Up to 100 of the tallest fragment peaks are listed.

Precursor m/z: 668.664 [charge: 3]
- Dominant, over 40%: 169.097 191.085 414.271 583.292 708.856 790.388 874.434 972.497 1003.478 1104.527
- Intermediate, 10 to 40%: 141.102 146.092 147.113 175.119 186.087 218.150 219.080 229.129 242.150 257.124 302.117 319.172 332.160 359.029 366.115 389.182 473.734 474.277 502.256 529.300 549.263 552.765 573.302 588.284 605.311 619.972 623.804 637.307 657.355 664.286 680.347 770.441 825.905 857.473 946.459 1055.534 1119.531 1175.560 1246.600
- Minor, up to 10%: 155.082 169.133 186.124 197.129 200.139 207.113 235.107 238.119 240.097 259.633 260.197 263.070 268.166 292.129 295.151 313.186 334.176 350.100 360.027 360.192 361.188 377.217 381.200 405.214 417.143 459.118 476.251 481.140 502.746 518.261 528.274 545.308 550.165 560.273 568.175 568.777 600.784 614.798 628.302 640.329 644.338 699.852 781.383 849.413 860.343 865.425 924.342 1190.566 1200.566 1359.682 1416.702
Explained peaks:
175.119: y1 +R
319.172: y3 +GS
549.263: y5 +TE
664.286: y6 +D
849.413: y8 +GK
946.459: y9 +P
473.734: y9++
1003.478: y10 +G
1104.527: y11 +T
552.765: y11++
1175.560: y12 +A
1246.600: y13 +A
623.804: y13++
1359.682: y14 +L
680.347: y14++
1416.702: y15 +G
708.856: y15++
790.388: y16++ +Y
825.905: y17++ +A
874.434: y18++ +P
583.292: y18+++
257.124: b3 +AGQ
614.798: y13-H2O++
699.852: y15-H2O++
781.383: y16-H2O++
865.425: y18-H2O++
240.097: b3-NH3
229.129: a3
141.102: int(PA-CO)
155.082: int(GP)
169.097: int(PA)
186.087: int(GQ)
186.124: int(GK)
207.113: int(AY-CO)
235.107: int(AY)
242.150: int(GLA)
292.129: int(AYG)
313.186: int(GLAA)
332.160: int(PAY)
334.176: int(YGL)
389.182: int(PAYG)
405.214: int(AYGL)
573.302: int(PAYGLA)
Peptide call: AGQPAYGLAATGPGKDTEGSR (confidence 0.99)
Mods: none; Elemental formula: C84H134N26O31; Explained intensity: 54%; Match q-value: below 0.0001; Source protein: Salicylate hydroxylase (CCNA_00539, A0A0H3C627); Precursor neutral mass: 2002.970 Da
Likely also present: M(ox)AM(ox)DSLQDPVAK, charge 2, m/z 669.31; its peaks: y1 147.113, y2 218.150, b2 219.080, b3 366.115, y4 414.271, b4 481.140, y5 529.300, b5 568.175, y6 657.355, y7 770.441, y8 857.473, b8 924.342, y9 972.497, y10 1119.531, y11 1190.566

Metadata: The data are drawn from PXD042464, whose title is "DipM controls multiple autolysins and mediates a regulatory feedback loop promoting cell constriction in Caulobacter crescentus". Species: Caulobacter vibrioides. The study maps protein interaction partners of the cell-division regulator DipM and its autolysin targets in Caulobacter crescentus by crosslinking co-immunoprecipitation and mass spectrometry. These runs belong to the SdpA-FLAG bait experiment, in which the FLAG-tagged lytic transglycosylase SdpA is compared with an untagged SdpA control strain. Experimental condition: strain: NA1000 derivative; material: cells; extract: anti-FLAG co-immunoprecipitation after formaldehyde crosslinking. Enzyme used for proteolysis: trypsin. The instrument in this experiment was Q Exactive Plus; ions were fragmented by HCD.